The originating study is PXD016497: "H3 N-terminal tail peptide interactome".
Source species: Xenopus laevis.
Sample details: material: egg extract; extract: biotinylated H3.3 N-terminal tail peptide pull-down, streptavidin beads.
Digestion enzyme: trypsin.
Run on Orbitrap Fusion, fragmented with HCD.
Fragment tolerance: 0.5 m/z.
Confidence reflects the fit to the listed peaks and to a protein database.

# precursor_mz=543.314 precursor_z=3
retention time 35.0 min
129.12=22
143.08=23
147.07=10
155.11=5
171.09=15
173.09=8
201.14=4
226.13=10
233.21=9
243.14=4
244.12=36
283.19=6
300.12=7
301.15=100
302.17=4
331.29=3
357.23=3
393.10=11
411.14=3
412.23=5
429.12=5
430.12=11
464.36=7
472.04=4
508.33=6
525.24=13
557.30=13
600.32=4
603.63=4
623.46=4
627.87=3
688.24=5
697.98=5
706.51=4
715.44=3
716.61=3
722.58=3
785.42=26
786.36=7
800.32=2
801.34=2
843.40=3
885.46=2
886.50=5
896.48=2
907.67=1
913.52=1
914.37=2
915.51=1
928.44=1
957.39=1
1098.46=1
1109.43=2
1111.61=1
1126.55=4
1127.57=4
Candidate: IELENTQAEVKLLK (99%)
Modifications: none
Molecular formula: C72H126N18O24
Monoisotopic mass: 1626.9192 Da
Matched intensity: 33%
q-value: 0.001
Measured neutral mass: 1626.920 Da
Order not fixed by the main ion series: I1-E9, K11-L13
What each peak is: y1 = 147.07; y5 = 600.32; y5(2+) = 301.15; b10 = 1127.57; y1-H2O = 129.12; b2-NH3 = 226.13